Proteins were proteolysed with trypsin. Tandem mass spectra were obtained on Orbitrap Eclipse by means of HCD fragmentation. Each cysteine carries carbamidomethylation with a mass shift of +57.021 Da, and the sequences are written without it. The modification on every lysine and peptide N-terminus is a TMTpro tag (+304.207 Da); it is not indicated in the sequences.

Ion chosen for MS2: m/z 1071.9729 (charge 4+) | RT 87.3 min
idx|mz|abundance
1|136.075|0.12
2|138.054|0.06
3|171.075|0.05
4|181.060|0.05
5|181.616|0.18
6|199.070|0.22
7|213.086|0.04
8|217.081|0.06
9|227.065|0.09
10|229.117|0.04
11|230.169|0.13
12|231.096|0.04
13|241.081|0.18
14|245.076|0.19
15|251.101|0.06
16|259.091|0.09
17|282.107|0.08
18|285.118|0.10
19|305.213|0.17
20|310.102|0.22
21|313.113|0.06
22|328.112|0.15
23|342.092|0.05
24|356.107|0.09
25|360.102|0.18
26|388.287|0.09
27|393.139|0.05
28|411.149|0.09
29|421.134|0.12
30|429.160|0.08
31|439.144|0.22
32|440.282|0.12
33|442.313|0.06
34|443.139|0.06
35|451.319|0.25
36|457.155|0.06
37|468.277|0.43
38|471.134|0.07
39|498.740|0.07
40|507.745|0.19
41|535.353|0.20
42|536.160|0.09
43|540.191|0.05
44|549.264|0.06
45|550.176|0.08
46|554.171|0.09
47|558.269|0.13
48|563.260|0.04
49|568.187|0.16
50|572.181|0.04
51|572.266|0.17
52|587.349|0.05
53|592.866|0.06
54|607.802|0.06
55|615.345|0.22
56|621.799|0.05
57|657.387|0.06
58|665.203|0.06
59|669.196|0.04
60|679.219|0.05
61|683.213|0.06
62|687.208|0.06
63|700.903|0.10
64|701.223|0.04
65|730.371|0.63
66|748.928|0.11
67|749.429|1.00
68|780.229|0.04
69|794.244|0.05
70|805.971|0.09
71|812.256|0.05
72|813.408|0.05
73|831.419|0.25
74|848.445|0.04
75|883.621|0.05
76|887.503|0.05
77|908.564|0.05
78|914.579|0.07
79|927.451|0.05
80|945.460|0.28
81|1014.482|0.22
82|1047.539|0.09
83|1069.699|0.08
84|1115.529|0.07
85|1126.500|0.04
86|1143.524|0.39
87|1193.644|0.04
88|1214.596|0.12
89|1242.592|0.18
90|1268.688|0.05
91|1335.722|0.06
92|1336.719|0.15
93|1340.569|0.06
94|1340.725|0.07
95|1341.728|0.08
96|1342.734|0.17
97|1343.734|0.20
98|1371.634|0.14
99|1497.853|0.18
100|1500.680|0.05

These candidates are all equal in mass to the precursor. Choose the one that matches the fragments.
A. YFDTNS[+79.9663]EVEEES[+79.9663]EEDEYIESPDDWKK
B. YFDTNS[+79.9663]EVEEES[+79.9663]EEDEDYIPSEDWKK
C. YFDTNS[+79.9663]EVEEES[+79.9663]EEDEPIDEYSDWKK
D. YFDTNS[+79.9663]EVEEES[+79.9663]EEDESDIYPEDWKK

(B)
Matched ions (b and y): 12 for A, 18 for B, 12 for C and 13 for D.

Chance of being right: 95%
Marked peaks: {"y(7)++": 749.43, "b(3)+": 730.37, "b(1)+": 468.28, "b(7)-H3PO4+": 1143.52, "b(5)+": 945.46, "y(1)+": 451.32, "b(4)+": 831.42, "DT-H2O internal": 199.07, "b(6)-H3PO4+": 1014.48, "b(2)+": 615.35, "y(3)++": 535.35, "ED internal": 245.08, "b(8)-H3PO4+": 1242.59, "y(7)+": 1497.85, "DED internal": 360.10, "EE-H2O internal": 241.08, "intact tag": 305.21, "b(9)-H3PO4+": 1371.63, "a(1)+": 440.28, "immonium Y": 136.08, "y(6)++": 700.90, "y(8)++": 805.97, "ED-H2O internal": 227.07, "PSEDWK internal": 1047.54, "EE internal": 259.09, "PSED internal": 429.16, "y(3)+": 1069.70, "y(5)++": 657.39, "b(8)+": 1340.57, "y(4)++": 592.87, "DT internal": 217.08, "y(2)++": 442.31, "b(10)-H3PO4+": 1500.68, "b(4)-H2O+": 813.41, "DED-H2O internal": 342.09, "y(2)+": 883.62, "a(2)+": 587.35, "y(9)++": 887.50, "b(5)-H2O+": 927.45, "EV internal": 229.12, "EE-CO internal": 231.10}